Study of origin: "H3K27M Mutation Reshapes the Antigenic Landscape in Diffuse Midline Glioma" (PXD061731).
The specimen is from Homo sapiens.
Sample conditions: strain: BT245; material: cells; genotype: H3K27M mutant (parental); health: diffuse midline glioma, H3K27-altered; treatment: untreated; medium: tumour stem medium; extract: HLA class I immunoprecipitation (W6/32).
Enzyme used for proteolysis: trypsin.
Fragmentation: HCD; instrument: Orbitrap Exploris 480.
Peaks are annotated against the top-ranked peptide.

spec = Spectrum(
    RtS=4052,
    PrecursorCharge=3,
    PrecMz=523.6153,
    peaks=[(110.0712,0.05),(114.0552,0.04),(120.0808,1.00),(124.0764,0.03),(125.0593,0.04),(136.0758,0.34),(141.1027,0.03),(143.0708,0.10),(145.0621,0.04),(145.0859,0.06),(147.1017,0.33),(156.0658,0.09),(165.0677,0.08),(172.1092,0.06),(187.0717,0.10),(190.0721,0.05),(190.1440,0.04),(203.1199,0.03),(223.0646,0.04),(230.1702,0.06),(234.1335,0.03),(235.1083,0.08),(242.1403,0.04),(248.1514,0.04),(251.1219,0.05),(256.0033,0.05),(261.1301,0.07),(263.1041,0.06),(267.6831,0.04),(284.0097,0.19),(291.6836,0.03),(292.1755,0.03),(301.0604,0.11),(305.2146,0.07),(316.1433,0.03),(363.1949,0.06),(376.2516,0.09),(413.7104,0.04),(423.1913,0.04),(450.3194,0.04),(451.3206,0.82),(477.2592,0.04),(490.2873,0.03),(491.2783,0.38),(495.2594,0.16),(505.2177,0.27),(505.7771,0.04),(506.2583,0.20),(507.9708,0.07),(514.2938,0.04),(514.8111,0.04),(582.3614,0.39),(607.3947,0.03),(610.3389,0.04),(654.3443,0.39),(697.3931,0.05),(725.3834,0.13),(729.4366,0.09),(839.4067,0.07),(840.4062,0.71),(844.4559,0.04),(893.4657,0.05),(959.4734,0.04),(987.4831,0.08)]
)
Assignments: [(451.32, "y1"), (582.36, "y2"), (291.68, "y2²⁺"), (729.44, "y3"), (844.46, "y4"), (376.25, "b1"), (491.28, "b2"), (654.34, "b3"), (725.38, "b4"), (840.41, "b5"), (987.48, "b6"), (697.39, "a4"), (959.47, "a6"), (187.07, "AD internal"), (235.11, "YA internal"), (263.10, "DF internal"), (120.08, "F immonium"), (136.08, "Y immonium"), (305.21, "tag ion")]
First choice: (tmtpro)-ADYADFMK(tmtpro)
ID confidence: very high
Alternatives: none
Modifications: a TMTpro tag on the N-terminus and a TMTpro tag on K8; Elemental formula: C59[13C]14H111N11[15N]4O20S; Theoretical neutral mass: 1567.8202 Da; Mass error: +2.5 ppm; Explained intensity: 61%; Backbone bonds with an ion: 7 of 7; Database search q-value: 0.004; Protein match: Nebulin (NEB, P20929); Taxon: Homo sapiens